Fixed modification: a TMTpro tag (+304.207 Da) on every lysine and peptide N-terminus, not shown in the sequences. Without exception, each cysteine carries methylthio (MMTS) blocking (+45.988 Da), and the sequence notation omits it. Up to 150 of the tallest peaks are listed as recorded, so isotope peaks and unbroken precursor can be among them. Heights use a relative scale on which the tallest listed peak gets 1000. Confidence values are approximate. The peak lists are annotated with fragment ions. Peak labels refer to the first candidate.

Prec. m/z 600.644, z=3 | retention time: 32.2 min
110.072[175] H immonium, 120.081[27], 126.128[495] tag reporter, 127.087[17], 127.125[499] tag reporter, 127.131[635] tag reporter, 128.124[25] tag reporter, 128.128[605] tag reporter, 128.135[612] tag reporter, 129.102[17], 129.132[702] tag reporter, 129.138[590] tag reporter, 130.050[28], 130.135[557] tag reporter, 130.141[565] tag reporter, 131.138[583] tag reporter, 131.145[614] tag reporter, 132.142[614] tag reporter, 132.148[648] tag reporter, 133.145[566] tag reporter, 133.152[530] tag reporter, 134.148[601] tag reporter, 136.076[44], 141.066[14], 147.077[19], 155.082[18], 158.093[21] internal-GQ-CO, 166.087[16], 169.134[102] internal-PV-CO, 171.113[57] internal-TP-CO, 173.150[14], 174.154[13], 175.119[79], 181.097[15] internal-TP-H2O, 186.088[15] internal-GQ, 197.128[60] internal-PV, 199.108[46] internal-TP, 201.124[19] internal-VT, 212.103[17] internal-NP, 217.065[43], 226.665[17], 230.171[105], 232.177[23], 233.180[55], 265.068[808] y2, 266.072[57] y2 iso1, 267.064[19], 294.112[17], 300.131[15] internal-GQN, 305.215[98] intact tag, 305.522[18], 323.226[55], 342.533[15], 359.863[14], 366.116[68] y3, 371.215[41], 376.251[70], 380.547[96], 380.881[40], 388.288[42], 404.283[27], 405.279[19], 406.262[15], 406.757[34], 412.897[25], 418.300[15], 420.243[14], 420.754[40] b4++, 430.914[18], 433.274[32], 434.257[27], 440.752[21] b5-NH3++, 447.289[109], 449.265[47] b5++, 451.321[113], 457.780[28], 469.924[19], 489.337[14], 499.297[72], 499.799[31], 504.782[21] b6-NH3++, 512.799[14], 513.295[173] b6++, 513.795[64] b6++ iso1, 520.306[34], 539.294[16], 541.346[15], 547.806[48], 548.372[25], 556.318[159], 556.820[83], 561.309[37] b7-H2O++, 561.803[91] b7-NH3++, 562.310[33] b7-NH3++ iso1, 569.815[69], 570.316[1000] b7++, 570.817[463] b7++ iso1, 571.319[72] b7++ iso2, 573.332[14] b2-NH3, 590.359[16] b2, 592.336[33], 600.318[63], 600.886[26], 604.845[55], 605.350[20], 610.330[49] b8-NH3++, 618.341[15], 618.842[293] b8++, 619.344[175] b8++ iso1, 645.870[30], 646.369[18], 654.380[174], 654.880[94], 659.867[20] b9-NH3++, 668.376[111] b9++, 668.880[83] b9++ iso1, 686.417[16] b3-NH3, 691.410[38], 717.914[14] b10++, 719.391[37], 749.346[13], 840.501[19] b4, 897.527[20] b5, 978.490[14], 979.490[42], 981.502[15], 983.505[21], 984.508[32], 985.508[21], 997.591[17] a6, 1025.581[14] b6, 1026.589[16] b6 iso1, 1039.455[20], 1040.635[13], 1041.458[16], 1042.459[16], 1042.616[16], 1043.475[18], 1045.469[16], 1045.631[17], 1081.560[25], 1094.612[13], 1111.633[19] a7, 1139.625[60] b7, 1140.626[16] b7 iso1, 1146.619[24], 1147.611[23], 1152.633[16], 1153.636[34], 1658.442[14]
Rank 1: RELHGQNPVVTPC
P(correct): 0.99
Mods: only the fixed ones
Monoisotopic mass: 1798.9143 Da
Matched intensity: 82%
Bonds covered: 9 of 12
Protein: Cleavage and polyadenylation specificity factor subunit 6 (CPSF6, Q16630)
Location: 147-159
Species: Homo sapiens
Cleavage: one end was not made by the enzyme
Stretches of unproven order: R1-E2, L3-H4, P12-C13

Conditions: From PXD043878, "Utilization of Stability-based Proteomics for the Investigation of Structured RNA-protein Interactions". Sample: Homo sapiens. Sample details: strain: LNCaP; material: nuclear lysate. enzyme=trypsin. The instrument in this experiment was Orbitrap Exploris 480; ions were fragmented by HCD.